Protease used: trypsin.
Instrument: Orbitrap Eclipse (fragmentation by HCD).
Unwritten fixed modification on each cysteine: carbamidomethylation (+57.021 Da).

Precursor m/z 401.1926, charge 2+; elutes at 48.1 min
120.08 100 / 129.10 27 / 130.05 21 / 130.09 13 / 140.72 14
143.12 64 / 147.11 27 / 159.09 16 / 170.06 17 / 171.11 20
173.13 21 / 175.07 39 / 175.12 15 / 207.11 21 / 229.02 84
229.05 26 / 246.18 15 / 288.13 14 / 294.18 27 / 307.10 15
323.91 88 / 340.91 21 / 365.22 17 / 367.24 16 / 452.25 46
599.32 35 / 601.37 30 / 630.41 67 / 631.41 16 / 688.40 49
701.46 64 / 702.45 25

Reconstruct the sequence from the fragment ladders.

Converting the precursor at m/z 401.1926 (2+) to neutral mass gives 800.371 Da.

The y-ion series, read from the C-terminus, with a start of 19.018 (water plus a proton):
y1 147.11: +128.09 = K
y2 294.18: +147.07 = F
y3 365.22: +71.04 = A
y4 452.25: +87.03 = S
y5 599.32: +147.07 = F
What is left from the last y ion to MH+: 202.06 = a gap that could be A + M, or D + S

What the steps support is (202.06 Da)FSAFK; they leave the rest open.

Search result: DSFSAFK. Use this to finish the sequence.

DS weighs 202.059, for the gap of 202.06.
Total: 800.370 Da calculated, 800.371 Da from the precursor.

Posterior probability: 0.99
Peak labels: 120.08 immonium F; 129.10 y(1)-H2O+; 130.09 y(1)-NH3+; 147.11 y(1)+; 175.07 a(2)+; 294.18 y(2)+; 365.22 y(3)+; 452.25 y(4)+; 599.32 y(5)+